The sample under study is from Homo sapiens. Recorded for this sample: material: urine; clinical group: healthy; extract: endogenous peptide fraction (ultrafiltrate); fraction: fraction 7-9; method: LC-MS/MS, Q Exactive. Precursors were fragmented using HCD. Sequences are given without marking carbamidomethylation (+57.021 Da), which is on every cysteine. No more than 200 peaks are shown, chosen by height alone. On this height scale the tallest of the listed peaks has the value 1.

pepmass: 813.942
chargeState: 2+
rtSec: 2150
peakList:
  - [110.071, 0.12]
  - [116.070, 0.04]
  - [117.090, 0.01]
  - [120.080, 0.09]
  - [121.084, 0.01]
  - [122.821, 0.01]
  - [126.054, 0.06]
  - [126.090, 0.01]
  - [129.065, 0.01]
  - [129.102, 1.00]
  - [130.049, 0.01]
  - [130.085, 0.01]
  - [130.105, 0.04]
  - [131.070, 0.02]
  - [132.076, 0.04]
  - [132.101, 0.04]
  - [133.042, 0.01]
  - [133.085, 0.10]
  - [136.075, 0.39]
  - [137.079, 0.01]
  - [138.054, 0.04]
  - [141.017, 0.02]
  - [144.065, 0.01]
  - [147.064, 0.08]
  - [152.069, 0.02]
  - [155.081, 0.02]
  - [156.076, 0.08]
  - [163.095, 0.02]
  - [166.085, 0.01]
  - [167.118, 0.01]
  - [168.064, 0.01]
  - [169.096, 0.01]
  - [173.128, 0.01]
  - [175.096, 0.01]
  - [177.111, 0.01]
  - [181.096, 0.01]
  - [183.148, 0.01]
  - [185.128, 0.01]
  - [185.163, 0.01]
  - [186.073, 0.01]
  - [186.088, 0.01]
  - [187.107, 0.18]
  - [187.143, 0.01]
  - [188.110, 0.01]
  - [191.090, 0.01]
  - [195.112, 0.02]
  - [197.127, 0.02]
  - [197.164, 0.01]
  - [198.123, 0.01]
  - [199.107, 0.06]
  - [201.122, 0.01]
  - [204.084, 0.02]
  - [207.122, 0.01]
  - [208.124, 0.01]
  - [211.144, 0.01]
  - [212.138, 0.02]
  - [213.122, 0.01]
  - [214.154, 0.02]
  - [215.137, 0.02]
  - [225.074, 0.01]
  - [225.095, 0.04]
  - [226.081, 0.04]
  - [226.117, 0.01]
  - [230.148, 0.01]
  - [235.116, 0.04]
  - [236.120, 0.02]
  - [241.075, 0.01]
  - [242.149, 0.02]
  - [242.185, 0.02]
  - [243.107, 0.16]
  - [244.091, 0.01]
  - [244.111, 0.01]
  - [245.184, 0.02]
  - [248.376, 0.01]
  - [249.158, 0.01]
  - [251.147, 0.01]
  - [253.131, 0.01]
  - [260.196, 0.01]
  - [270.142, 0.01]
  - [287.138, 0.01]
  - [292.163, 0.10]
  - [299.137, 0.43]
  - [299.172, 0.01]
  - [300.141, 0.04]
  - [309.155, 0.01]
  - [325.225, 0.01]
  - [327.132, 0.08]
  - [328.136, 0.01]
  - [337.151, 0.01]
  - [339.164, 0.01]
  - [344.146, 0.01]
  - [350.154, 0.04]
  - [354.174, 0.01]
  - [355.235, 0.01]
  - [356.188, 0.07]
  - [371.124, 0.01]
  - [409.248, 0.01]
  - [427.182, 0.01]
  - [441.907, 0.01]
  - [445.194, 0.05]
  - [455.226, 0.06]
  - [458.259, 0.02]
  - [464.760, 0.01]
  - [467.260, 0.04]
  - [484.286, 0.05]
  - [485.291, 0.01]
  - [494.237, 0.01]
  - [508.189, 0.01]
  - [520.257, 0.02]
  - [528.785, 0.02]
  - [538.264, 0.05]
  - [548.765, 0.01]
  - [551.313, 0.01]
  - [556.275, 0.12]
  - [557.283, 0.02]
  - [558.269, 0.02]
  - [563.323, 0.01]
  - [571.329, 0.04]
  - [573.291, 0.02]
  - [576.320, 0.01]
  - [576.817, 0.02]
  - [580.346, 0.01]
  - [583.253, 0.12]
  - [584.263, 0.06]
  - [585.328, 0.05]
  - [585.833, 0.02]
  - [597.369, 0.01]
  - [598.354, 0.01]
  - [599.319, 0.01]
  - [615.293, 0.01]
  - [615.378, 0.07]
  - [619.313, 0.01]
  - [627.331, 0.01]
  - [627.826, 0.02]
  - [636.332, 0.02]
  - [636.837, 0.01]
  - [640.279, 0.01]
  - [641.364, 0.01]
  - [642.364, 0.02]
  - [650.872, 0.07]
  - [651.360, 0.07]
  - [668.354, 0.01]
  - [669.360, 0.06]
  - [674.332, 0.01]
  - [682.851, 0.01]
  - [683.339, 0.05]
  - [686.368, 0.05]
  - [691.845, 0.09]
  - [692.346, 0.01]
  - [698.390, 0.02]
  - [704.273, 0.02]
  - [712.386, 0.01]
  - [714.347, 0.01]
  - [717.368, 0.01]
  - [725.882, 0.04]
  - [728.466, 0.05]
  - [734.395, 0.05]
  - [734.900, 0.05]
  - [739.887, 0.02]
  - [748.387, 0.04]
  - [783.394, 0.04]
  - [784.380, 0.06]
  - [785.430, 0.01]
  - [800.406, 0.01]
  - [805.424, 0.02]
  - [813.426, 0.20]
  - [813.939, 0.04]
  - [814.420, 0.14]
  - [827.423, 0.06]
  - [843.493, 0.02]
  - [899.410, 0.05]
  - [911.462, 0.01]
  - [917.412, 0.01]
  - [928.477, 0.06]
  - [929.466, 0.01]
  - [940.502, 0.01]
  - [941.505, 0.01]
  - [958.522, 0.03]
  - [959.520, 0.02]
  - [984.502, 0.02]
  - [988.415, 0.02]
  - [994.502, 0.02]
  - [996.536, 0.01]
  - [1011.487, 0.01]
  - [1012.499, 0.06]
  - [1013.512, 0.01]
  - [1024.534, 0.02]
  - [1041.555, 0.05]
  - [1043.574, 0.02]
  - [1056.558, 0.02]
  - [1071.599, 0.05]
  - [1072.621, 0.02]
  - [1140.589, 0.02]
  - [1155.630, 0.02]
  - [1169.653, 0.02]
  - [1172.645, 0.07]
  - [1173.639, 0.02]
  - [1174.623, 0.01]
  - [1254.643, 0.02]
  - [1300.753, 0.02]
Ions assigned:
132.101 y1 +L
245.184 y2 +I
615.378 y5 +KNQ
728.466 y6 +L
843.493 y7 +D
958.522 y8 +D
1071.599 y9 +I
1172.645 y10 +T
1300.753 y11 +K
650.872 y11++
327.132 b2 +YY
455.226 b3 +K
556.275 b4 +T
669.360 b5 +I
784.380 b6 +D
899.410 b7 +D
1012.499 b8 +L
1140.589 b9 +K
1254.643 b10 +N
627.826 b10++
691.845 b11++ +Q
748.387 b12++ +I
355.235 y3-H2O
598.354 y5-NH3
940.502 y8-H2O
1155.630 y10-NH3
642.364 y11-NH3++
538.264 b4-H2O
651.360 b5-H2O
994.502 b8-H2O
619.313 b10-NH3++
682.851 b11-H2O++
683.339 b11-NH3++
739.887 b12-NH3++
299.137 a2
641.364 a5
984.502 a8
805.424 prec-NH3++
813.939 prec++
344.146 IDD internal
356.188 NQI internal
445.194 TIDD internal
458.259 KTID internal
484.286 LKNQ internal
136.075 imm Y
137.079 imm Y M+1
300.141 a2 M+1
328.136 b2 M+1
485.291 LKNQ internal M+1
557.283 b4 M+1
692.346 b11++ M+1
941.505 y8-H2O M+1
959.520 y8 M+1
1013.512 b8 M+1
1173.639 y10 M+1
Likeliest peptide: YYKTIDDLKNQIL - confident
Modifications: none
Matched intensity: 36%
Protein match: Keratin, type I cytoskeletal 10 (KRT10, P13645)
Precursor neutral mass: 1625.869 Da
Residues whose order the peaks leave open: none